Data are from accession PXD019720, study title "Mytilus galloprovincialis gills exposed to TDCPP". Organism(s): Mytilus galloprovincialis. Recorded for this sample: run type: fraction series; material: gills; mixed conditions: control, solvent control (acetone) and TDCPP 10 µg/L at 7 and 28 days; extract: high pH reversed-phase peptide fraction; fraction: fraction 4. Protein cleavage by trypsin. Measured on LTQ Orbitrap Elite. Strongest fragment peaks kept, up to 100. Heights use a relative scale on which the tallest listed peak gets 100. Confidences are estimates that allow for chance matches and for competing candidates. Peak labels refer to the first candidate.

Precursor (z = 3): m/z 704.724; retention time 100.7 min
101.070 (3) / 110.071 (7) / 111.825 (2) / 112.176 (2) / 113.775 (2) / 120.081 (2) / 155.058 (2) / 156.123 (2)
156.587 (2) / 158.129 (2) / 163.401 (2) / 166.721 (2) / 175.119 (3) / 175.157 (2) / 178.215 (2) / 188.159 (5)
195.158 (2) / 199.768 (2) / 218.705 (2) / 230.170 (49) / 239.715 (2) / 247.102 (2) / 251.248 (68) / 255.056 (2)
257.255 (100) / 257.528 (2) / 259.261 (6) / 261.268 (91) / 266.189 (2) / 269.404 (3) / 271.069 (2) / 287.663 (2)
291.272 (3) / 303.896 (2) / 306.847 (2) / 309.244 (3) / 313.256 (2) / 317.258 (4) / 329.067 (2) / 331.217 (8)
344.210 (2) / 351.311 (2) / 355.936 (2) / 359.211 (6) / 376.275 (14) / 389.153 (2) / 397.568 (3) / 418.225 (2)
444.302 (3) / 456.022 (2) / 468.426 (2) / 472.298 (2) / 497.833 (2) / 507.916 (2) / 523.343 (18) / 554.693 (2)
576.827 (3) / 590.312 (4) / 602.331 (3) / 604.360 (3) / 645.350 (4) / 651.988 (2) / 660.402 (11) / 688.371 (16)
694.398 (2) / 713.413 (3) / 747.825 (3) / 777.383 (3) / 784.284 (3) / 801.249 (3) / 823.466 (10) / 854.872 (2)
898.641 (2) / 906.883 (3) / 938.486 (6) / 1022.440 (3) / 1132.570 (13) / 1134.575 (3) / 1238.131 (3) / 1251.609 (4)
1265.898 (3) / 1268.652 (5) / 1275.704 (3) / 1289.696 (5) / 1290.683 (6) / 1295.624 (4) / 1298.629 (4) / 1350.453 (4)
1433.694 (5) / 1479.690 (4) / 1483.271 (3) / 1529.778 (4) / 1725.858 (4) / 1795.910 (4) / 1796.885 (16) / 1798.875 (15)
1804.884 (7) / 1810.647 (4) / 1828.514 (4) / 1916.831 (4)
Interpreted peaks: 110.071 is imm(H); 120.081 is imm(F); 230.170 is cleaved tag; 331.217 is a1; 359.211 is b1; 376.275 is y1; 444.302 is a2; 472.298 is b2; 523.343 is y2; 645.350 is b7^2; 660.402 is y3; 688.371 is b4; 823.466 is y4; 938.486 is y5; 1289.696 is b7
Peptide matches:
#1 [TMT6plex]-ELTDK[TMT6plex]EDYHFK[TMT6plex] 99%
Modified residues: a TMT 6/10/11-plex tag on the N-terminus, a TMT 6/10/11-plex tag on K5 and a TMT 6/10/11-plex tag on K11; Theoretical neutral mass: 2111.1508 Da; Explained intensity: 23%; Bonds covered: 8 of 10; Taxon: Mytilus galloprovincialis; Observed mass: 2111.150 Da; Residues the ladder does not order: T3-D4, K5-E6